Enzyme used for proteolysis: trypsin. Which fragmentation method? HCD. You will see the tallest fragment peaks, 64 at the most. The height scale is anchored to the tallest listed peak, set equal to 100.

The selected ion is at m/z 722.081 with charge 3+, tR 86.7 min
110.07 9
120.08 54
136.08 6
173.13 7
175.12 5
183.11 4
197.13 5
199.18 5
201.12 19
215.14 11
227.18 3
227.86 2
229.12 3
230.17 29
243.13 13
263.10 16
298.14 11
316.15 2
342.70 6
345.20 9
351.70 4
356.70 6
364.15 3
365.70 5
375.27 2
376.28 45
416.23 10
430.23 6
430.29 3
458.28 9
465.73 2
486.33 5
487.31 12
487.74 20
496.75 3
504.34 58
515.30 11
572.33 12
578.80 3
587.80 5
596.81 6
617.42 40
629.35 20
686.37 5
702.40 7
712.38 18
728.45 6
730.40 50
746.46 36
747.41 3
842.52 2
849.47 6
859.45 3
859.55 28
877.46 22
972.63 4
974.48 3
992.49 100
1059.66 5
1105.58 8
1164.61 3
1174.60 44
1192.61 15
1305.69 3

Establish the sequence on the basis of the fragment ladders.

The 3+ precursor ion, m/z 722.081, has neutral mass 2163.221 Da.

y ladder from the C-terminus, baseline water + proton = 19.018:
y1 376.28: +357.26 = K(+229.16)
y2 504.34: +128.06 = Q
y3 617.42: +113.08 = L/I
y4 746.46: +129.04 = E
y5 859.55: +113.09 = L/I
y6 972.63: +113.08 = L/I
y7 1059.66: +87.03 = S
What remains between the final y ion and the whole peptide (MH+)? 1104.57 = a gap, not read here

Reading the b ions from the N-terminus, with a proton (1.007) as the start:
b1 345.20: +344.19 = D with the terminal +229.16
b2 458.28: +113.08 = L/I
b3 515.30: +57.02 = G
b4 572.33: +57.03 = G
b5 629.35: +57.02 = G
b6 730.40: +101.05 = T
b7 877.46: +147.06 = F
b8 992.49: +115.03 = D
b9 1105.58: +113.09 = L/I
b10 1192.61: +87.03 = S
b11 1305.69: +113.08 = L/I

We match the spectrum to (tmt)-DLGGGTFDISILEIQK(tmt), calculated mass 2163.219 Da. The masses do not tell L from I, so that choice is not read from the ladders.

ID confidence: 0.99
Ions assigned:
m/z 120.08: imm F
m/z 173.13: int. IS-CO
m/z 183.11: int. IS-H2O
m/z 199.18: int. IL-CO
m/z 201.12: int. IS
m/z 215.14: int. LE-CO
m/z 227.18: int. IL
m/z 229.12: int. DI
m/z 230.17: cleaved tag
m/z 243.13: int. LE
m/z 263.10: int. FD
m/z 298.14: int. DIS-H2O
m/z 316.15: int. DIS
m/z 345.20: b1
m/z 364.15: int. TFD
m/z 376.28: y1
m/z 430.29: a2
m/z 458.28: b2
m/z 486.33: y2-H2O
m/z 487.31: a3
m/z 504.34: y2
m/z 515.30: b3
m/z 572.33: b4
m/z 617.42: y3
m/z 629.35: b5
m/z 702.40: a6
m/z 712.38: b6-H2O
m/z 728.45: y4-H2O
m/z 730.40: b6
m/z 746.46: y4
m/z 842.52: y5-NH3
m/z 849.47: a7
m/z 859.45: b7-H2O
m/z 859.55: y5
m/z 877.46: b7
m/z 972.63: y6
m/z 974.48: b8-H2O
m/z 992.49: b8
m/z 1059.66: y7
m/z 1105.58: b9
m/z 1164.61: a10
m/z 1174.60: b10-H2O
m/z 1192.61: b10
m/z 1305.69: b11